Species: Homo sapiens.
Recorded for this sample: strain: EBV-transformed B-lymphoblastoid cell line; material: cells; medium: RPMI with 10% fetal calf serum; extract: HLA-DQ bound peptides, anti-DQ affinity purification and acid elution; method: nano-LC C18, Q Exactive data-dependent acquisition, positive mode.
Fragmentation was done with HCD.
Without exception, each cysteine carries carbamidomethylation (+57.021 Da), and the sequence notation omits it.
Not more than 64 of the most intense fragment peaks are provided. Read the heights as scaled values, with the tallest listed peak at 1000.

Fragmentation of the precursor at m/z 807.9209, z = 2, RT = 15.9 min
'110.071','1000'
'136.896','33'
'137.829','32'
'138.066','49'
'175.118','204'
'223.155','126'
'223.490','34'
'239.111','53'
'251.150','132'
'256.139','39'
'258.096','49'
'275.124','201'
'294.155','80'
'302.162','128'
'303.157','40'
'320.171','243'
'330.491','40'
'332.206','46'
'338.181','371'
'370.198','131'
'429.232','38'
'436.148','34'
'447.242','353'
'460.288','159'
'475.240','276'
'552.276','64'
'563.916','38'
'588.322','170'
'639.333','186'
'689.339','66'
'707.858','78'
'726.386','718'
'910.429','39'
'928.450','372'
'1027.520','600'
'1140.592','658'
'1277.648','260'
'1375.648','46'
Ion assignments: y1+ +R 175.12, y4+ +ATL 460.29, y6+ +HE 726.39, y8+ +SD 928.45, y9+ +V 1027.52, y10+ +L 1140.59, y11+ +H 1277.65, y11++ 639.33, y12++ +H 707.86, b3+ +VTH 338.18, b4+ +H 475.24, b5+ +L 588.32, y8-H2O+ 910.43, b3-H2O+ 320.17, a4+ 447.24, internal HL-CO 223.16, internal TH 239.11, internal HL 251.15, internal HH 275.12, imm(H) 110.07
ID: VTHHLVSDHEATLR - 0.99
Elemental formula: C69H111N23O22
Mass error: -0.1 ppm
Intensity explained: 86%
Cleavages seen: 8 of 13
Measured neutral mass: 1613.827 Da